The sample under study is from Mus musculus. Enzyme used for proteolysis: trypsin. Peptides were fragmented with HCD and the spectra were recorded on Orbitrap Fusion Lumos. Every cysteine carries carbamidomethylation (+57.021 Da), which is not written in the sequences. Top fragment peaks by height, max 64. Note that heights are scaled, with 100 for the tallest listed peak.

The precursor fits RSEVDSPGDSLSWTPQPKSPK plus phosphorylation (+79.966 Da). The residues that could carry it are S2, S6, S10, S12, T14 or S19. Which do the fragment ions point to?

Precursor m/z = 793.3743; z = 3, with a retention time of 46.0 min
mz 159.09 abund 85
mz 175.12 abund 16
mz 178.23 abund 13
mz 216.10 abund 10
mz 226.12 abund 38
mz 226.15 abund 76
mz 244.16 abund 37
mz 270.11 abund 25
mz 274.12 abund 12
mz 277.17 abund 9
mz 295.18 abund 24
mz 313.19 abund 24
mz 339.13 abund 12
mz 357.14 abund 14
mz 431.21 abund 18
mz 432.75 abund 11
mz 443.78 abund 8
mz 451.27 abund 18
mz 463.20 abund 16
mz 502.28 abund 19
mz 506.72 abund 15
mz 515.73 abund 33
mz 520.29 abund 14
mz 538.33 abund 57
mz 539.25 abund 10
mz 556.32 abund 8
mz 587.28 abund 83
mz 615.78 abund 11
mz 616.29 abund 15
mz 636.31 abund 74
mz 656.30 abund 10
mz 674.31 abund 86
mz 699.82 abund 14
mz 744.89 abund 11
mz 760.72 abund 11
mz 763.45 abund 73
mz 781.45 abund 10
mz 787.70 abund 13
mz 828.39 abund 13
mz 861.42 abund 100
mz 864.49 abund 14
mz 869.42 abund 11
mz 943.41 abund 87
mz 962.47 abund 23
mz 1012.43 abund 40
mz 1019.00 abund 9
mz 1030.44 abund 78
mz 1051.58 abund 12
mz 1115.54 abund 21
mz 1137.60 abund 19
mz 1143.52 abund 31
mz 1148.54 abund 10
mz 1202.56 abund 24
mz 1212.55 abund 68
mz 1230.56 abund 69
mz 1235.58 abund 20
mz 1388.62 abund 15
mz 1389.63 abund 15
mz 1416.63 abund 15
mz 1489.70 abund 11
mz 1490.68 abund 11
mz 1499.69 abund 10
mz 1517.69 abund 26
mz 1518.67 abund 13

With the modification on S19 there is a fit to y5 at 636.31, y7 at 861.42 and b14 at 1517.69; with it on T14 there is not. The modification must be on S19, not on S12, to fit y5 at 636.31, y7 at 861.42 and b12 at 1230.56. Looking at y5 at 636.31, y7 at 861.42 and b10 at 1030.44, the match is with S19, not with S10. The modification is located at S19, i.e. RSEVDSPGDSLSWTPQPKS[Phospho]PK.

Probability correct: 99%
Peak labels: 861.42 (y7), 943.41 (b9), 674.31 (b6), 159.09 (immonium W), 587.28 (b5), 1030.44 (b10), 226.15 (y2-H2O), 636.31 (y5), 763.45 (y7-H3PO4), 1230.56 (b12), 1212.55 (b12-H2O), 538.33 (y5-H3PO4), 1012.43 (b10-H2O), 226.12 (int(PQ)), 244.16 (y2), 515.73 (b10++), 1143.52 (b11), 1517.69 (b14), 270.11 (int(PGD)), 313.19 (y3-H3PO4), 1202.56 (a12), 962.47 (y8), 1235.58 (y10), 1137.60 (y10-H3PO4), 431.21 (y7++), 463.20 (b9-H2O++), 506.72 (b10-H2O++), 1416.63 (b13), 699.82 (b13-H2O++), 864.49 (y8-H3PO4), 828.39 (b8), 787.70 (prec-NH3+++), 274.12 (int(SW)), 432.75 (y8-H3PO4++), 760.72 (prec-H3PO4+++), 615.78 (b12++), 539.25 (y4), 1148.54 (y9), 656.30 (b6-H2O)